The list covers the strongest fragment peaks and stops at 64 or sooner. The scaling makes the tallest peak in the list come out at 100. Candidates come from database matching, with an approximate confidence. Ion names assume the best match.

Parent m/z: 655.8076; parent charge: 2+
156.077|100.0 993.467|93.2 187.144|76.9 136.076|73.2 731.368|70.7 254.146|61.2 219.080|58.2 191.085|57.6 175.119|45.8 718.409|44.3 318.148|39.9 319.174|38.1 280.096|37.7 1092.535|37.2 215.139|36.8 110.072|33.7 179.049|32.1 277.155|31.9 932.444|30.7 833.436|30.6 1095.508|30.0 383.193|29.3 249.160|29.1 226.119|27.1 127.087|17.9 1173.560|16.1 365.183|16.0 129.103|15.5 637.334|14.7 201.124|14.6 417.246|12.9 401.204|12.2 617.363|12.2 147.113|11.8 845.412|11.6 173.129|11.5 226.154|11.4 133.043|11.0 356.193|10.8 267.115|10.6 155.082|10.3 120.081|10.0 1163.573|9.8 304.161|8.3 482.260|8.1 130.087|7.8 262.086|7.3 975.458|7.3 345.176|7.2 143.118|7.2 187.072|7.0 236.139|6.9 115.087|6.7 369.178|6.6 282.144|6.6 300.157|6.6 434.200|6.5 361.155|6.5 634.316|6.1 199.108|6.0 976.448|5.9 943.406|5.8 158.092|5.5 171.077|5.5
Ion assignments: {"175.119": "y1+ +R", "304.161": "y2+ +E", "417.246": "y3+ +I", "617.363": "y5+ +SI", "718.409": "y6+ +T", "833.436": "y7+ +D", "993.467": "y8+ +C[+57.0215]", "1092.535": "y9+ +V", "1163.573": "y10+ +A", "219.080": "b2+ +M[+15.9949]A", "318.148": "b3+ +V", "158.092": "y1-NH3+", "975.458": "y8-H2O+", "976.448": "y8-NH3+", "155.082": "b2-CH4SO+", "191.085": "a2+", "133.043": "C(cam) immonium"}
First choice: M[+15.9949]AVC[+57.0215]DTSIIER
Posterior probability: 99%
Monoisotopic mass: 1309.6006 Da | Mass error: +0.0 ppm | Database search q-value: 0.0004 | Protein: Proteasomal ATPase-associated factor 1 (LOC118277342, A0A9R0DFY8) | Location: 176-186 | Measured neutral mass: 1309.601 Da | Stretches of unproven order: S7-I8

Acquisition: The study covers Spodoptera frugiperda and Trichoplusia ni. Sample conditions: strain: Sf21; material: cells; extract: tryptic peptides, high pH reversed-phase prefractionated; method: MaxQuant Andromeda peak list, HCD FTMS. The digest was prepared with trypsin. Note that fragments of known charge are reported as if singly charged.